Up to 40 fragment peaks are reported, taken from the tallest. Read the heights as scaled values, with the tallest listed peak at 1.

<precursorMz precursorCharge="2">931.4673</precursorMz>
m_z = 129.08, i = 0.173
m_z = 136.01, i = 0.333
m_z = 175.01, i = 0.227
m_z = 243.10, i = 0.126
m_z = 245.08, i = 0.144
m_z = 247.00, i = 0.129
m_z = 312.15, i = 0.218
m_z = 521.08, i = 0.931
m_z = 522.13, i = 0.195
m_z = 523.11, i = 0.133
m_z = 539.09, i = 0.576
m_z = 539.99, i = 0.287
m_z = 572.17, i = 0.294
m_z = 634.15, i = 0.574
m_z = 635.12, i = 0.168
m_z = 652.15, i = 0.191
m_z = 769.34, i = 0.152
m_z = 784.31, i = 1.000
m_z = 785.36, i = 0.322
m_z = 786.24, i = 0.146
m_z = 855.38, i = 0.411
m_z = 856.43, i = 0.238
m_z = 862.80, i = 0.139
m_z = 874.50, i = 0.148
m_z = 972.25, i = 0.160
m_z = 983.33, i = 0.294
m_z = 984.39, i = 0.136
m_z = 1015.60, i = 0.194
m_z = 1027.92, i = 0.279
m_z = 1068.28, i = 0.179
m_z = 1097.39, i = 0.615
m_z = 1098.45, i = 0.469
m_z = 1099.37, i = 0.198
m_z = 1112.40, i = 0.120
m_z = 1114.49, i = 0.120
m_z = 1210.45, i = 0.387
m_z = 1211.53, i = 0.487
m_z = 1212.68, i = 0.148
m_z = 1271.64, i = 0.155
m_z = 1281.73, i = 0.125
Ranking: {"[-17.0265]-QYYTLLNQAPDFLHR": "99%"}
Modifications: cyclisation to pyroglutamate on the N-terminus; Chemical formula: C87H124N22O24; Monoisotopic mass: 1860.9159 Da; Mass error: +2.2 ppm; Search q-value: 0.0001
Matched peaks: y6 (784.31), b4-H2O (521.08), y9 (1097.39), b4 (539.09), b5-H2O (634.15), y9 13C (1098.45), y7 (855.38), y10 (1210.45), imm(Y) (136.01), y6 13C (785.36), y4 (572.17), y8 (983.33), y7 13C (856.43), y1 (175.01), y2 (312.15), b5 (652.15), y8 13C (984.39), a2 (247.00)

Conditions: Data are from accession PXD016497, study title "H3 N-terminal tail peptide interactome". organism=Xenopus laevis. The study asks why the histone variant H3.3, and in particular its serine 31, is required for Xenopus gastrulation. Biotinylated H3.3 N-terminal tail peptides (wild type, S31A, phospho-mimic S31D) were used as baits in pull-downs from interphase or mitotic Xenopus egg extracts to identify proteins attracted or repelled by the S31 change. Sample conditions: material: egg extract; extract: biotinylated H3.3 N-terminal tail peptide pull-down, streptavidin beads. Digestion protease: trypsin. Instrument = Orbitrap Fusion; fragmentation = HCD. Fragment tolerance: 0.5 m/z.